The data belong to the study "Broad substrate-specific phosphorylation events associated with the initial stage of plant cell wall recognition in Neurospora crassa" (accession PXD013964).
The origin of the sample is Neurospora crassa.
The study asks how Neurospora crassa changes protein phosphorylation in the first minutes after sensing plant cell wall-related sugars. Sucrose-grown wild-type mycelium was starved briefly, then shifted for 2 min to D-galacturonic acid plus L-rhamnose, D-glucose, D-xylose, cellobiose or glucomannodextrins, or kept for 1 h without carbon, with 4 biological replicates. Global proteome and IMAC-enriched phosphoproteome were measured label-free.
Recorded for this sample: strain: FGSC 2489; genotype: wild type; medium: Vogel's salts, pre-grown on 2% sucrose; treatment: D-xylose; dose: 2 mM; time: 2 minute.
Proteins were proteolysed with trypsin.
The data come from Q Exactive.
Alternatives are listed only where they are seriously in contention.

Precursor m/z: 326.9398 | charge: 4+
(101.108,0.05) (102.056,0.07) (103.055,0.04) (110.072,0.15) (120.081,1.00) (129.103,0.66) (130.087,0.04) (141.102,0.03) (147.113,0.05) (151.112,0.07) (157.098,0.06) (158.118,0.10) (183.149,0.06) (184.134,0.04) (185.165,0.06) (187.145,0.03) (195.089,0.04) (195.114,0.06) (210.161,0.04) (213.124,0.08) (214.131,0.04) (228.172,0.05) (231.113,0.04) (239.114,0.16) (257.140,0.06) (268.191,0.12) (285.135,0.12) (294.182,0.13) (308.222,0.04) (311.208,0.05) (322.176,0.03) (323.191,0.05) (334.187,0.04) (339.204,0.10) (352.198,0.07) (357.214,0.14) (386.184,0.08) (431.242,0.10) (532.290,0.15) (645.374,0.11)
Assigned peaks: 147.113 [y1], 294.182 [y2], 431.242 [y3], 532.290 [y4], 645.374 [y5], 323.191 [y5^2], 228.172 [b2], 357.214 [b3], 129.103 [y1-18], 130.087 [y1-17], 210.161 [b2-18], 339.204 [b3-18], 322.176 [b6-17^2], 101.108 [a1], 157.098 [int. GV], 239.114 [int. TH], 257.140 [int. HF-28], 285.135 [int. HF], 334.187 [int. LTH-18], 352.198 [int. LTH], 386.184 [int. THF], 102.056 [imm E], 110.072 [imm H], 120.081 [imm F]
Candidates, best first:
#1 KVEFGVLTHFK (high, 99%)
Modifications: none | Molecular formula: C63H97N15O15 | Monoisotopic mass: 1303.7289 Da | Error: +0.9 ppm | Explained intensity: 80% | Protein: Valine--tRNA ligase, mitochondrial (cyt-20, P28350) | Residues: 344-354 | Precursor neutral mass: 1303.730 Da | Residues whose order the peaks leave open: K1-V2, F4-V6